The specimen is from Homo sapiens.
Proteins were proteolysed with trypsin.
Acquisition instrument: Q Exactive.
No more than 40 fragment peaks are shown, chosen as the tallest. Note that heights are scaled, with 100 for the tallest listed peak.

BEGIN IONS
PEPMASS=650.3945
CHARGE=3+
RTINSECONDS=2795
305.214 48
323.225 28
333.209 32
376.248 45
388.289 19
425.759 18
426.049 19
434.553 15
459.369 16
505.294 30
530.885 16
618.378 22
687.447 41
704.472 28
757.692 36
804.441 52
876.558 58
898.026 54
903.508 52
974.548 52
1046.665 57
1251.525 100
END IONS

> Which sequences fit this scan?
(+304.21)-AELEGVAVTAPRK(+304.21) [99%]

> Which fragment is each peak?
intact tag = 305.214 | b(1) = 376.248 | b(2) = 505.294 | b(3) = 618.378 | y(3)-NH3 = 687.447 | y(3) = 704.472 | b(5) = 804.441 | y(5) = 876.558 | b(6) = 903.508 | b(7) = 974.548 | y(7) = 1046.665